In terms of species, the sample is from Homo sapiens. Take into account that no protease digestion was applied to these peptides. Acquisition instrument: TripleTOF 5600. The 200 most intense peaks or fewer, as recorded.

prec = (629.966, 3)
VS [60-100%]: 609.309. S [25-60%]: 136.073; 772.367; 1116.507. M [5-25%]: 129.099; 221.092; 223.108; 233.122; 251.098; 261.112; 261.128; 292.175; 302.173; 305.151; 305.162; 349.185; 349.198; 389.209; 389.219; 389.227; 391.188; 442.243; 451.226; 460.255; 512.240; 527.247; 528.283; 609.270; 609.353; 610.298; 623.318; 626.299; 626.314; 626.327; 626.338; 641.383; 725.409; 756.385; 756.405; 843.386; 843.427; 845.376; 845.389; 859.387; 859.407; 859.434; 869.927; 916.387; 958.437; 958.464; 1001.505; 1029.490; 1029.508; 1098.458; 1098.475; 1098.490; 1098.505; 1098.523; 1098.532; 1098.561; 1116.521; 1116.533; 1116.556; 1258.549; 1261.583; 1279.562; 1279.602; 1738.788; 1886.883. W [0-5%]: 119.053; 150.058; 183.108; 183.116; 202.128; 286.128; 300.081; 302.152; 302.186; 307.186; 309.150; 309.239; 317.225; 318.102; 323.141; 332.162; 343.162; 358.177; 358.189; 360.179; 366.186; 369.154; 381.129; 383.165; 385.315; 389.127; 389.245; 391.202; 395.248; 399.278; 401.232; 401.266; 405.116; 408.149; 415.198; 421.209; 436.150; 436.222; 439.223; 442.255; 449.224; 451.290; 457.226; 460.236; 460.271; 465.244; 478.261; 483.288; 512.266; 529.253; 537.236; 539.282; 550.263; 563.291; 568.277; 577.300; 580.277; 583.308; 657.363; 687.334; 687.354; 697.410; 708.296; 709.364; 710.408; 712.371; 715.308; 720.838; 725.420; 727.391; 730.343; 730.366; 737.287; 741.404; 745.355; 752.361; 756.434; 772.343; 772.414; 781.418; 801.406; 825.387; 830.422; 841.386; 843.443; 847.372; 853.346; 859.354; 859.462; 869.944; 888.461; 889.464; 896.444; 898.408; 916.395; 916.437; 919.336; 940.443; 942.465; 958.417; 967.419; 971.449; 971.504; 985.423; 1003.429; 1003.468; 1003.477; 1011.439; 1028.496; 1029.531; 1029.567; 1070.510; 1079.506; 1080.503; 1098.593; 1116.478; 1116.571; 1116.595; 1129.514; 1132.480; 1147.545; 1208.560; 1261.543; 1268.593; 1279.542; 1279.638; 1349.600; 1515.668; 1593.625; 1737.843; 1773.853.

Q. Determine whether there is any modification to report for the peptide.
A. No, none to report.

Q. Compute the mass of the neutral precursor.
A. 1886.876 Da. Working: subtract the proton mass 1.00728 from the m/z, then multiply by 3.

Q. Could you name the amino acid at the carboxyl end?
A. Methionine, symbol M.

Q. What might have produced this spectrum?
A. IDNKGIDSDASYPYKAM [secure]

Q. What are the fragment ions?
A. 609.309 -> y5+, 136.073 -> Imm-Y, 772.367 -> y6+, 460.255 -> int. PYKA, 349.185 -> y3+, 958.437 -> b9+, 859.407 -> y7+, 1261.583 -> b12-H2O+, 1098.505 -> b11-H2O+, 1279.562 -> b12+, 1738.788 -> b16+, 756.385 -> b7+, 528.283 -> b5+, 389.219 -> int. PYK, 305.162 -> y5++, 843.427 -> b8+, 1001.505 -> a10+, 1116.521 -> b11+, 641.383 -> b6+, 1029.490 -> b10+, 869.927 -> b16++, 221.092 -> y2+, 512.266 -> y4+, 421.209 -> y7-H2O++, 358.177 -> int. DNK, 332.162 -> y3-NH3+, 1011.439 -> b10-H2O+, 1132.480 -> y10+, 550.263 -> b11-NH3++, 825.387 -> b8-H2O+, 940.443 -> b9-H2O+, 343.162 -> b3+, 841.386 -> y7-H2O+, 389.127 -> int. DSDA, 150.058 -> y1+, 415.198 -> int. DNKG, 830.422 -> y15++, 457.226 -> y8-NH3++

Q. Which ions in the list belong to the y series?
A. y1, y2, y3, y4, y5, y6, y7, y10 and y15.

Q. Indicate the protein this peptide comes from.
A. Cathepsin S (CTSS, P25774), residues 193 to 209.

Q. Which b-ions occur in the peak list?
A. b3, b5, b6, b7, b8, b9, b10, b11, b12 and b16.

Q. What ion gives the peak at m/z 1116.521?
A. The ion observed at m/z 1116.521 is b11+. It represents the first 11 residues (IDNKGIDSDAS), charge 1+.